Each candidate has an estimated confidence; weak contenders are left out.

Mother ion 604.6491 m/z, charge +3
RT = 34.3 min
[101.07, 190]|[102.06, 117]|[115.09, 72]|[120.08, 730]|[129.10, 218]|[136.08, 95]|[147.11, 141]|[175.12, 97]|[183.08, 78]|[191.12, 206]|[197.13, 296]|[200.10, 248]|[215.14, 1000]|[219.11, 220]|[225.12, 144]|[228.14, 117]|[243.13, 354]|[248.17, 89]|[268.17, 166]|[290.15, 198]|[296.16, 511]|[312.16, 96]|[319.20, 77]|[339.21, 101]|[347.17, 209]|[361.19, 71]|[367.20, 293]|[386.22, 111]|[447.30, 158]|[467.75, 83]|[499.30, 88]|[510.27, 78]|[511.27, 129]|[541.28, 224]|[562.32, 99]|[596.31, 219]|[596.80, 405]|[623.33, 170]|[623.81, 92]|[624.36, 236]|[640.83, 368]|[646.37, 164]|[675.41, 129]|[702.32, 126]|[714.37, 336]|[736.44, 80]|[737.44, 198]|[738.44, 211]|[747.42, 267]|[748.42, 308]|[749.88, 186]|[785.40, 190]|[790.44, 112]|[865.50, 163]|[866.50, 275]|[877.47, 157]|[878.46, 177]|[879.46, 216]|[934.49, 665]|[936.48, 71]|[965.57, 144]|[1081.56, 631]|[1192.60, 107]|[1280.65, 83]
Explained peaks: a2 = 215.14, immonium F = 120.08, y9 = 934.49, y10 = 1081.56, b3-H2O = 296.16, y11-NH3(2+) = 596.80, y12(2+) = 640.83, b2 = 243.13, y13(2+) = 714.37, b4-H2O = 367.20, internal-AQ = 200.10, y10(2+) = 541.28, internal-AF = 219.11, y11-H2O(2+) = 596.31, y1-H2O = 129.10, internal-FAQ = 347.17, internal-AF-CO = 191.12, internal-AAF = 290.15, immonium Q = 101.07, y15(2+) = 785.40, y14(2+) = 749.88, y8 iso1 = 878.46, y4 = 447.30, y8 = 877.47, b2-H2O = 225.12, y1 = 147.11, y6 = 675.41, a1 = 102.06, y7 = 790.44, y5 = 562.32, y9(2+) = 467.75, y12 = 1280.65, y3 = 319.20, internal-AAFA = 361.19
Possible identities:
1. ELAAFAQFGSDLDKATK (confidence 0.99)
PTMs: none | Calculated mass: 1810.9101 Da | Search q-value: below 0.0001 | From protein: ATP synthase subunit alpha (atpA, Q72E02) | Residues: 391-407 | Protein's organism: Nitratidesulfovibrio vulgaris

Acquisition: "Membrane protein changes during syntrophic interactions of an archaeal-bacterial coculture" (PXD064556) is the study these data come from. Species listed for the study: Nitratidesulfovibrio vulgaris str. Hildenborough and Methanococcus maripaludis S2. The sample: material: whole cells; medium: CCMA medium, anaerobic, 37 °C; time: stationary phase. The peptides result from digestion with trypsin. Instrument used: Orbitrap Exploris 480. Fragmentation used: HCD.